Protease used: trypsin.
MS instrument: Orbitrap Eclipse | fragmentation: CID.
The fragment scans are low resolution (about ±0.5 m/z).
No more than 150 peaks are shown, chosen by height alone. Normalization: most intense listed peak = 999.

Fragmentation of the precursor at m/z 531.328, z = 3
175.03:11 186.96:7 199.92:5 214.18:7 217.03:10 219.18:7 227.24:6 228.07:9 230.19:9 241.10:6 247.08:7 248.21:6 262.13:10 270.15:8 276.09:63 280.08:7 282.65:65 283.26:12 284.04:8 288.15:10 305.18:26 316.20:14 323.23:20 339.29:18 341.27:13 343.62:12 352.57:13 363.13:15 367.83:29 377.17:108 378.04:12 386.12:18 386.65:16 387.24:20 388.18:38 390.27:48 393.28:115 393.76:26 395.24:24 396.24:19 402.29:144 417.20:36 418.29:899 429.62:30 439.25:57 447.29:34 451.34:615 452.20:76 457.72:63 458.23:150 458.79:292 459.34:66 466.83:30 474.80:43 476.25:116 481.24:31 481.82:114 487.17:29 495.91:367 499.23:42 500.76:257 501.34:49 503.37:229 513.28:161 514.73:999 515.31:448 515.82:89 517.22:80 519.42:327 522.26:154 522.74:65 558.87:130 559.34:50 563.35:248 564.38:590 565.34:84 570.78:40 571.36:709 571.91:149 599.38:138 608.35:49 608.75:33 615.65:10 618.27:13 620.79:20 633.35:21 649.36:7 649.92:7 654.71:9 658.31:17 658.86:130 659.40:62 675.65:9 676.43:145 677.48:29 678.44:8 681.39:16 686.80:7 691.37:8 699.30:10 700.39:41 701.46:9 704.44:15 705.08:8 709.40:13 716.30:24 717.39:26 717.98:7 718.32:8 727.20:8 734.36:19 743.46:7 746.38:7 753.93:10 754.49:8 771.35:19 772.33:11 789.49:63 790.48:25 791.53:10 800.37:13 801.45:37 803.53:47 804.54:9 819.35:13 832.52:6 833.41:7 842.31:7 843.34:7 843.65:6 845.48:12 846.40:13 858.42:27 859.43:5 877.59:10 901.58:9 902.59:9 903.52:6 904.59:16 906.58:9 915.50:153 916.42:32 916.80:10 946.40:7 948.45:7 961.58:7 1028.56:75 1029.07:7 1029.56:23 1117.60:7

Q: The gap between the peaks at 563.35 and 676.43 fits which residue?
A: For a gap of 113.08, the match is leucine or isoleucine (L/I), with residue mass 113.08.

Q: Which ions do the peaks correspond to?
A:
- y2, 276.09
- y3, 377.17
- y4, 476.25
- y5, 563.35
- y6, 676.43
- y7, 789.49
- y7^2, 395.24
- b6, 803.53
- b6^2, 402.29
- b7^2, 458.79
- b8^2, 515.31
- b9^2, 558.87
- b11^2, 658.86
- b6-H2O^2, 393.28
- b10-H2O^2, 599.38
- a2, 447.29
- y3 iso1, 378.04
- y6 iso1, 677.48
- y7 iso1, 790.48
- b6 iso1, 804.54

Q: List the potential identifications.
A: [TMTpro]-VAAGTVLLSVTTR
Probability correct: 99%
Not ruled out: n/a

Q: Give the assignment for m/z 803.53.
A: m/z 803.53 = b6; the first 6 residues (VAAGTV), charge 1+.

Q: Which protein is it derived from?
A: Nicotinate-nucleotide pyrophosphorylase [carboxylating] (KY5_4479, A0A291QDC1), residues 128 to 140.